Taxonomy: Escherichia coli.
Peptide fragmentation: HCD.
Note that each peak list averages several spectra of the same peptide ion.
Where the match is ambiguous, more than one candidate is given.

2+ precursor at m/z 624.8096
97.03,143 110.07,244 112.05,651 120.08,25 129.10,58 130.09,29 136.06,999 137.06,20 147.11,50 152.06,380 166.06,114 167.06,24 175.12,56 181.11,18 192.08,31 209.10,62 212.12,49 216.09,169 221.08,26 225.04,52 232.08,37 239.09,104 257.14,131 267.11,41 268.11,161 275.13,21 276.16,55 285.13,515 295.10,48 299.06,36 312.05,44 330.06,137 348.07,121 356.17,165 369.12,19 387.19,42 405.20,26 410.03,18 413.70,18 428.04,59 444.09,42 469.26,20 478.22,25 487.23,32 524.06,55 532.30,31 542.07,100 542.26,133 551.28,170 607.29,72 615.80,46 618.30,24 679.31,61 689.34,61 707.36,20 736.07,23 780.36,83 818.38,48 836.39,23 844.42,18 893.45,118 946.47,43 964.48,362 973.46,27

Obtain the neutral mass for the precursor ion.
Take the m/z, subtract 1.00728, multiply what remains by 2, and you get 1247.605 Da.

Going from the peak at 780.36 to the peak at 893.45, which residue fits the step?
Here the gap is 113.09, a match for leucine or isoleucine (L/I) with its residue mass of 113.08.

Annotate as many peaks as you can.
110.07: imm(H), 120.08: imm(F), 129.10: y1-H2O, 130.09: y1-NH3, 147.11: y1, 257.14: a2, 276.16: y2, 285.13: b2, 356.17: b3, 387.19: y3-H2O, 405.20: y3, 469.26: b4, 487.23: b8++, 542.26: y4, 551.28: y9++, 615.80: parent-H2O++, 679.31: y5, 707.36: b6, 780.36: y6, 844.42: b7, 893.45: y7, 946.47: y8-H2O, 964.48: y8, 973.46: b8

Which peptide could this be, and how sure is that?
FHALTHHEEK
Match confidence: very high
Other candidates: none

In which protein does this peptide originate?
Pirin-like protein YhaK (yhaK, P42624), residues 190 to 199.

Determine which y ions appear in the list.
y1, y2, y3, y4, y5, y6, y7, y8 and y9.

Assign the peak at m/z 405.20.
It is y3 at m/z 405.20: the last 3 residues (EEK), charge 1+.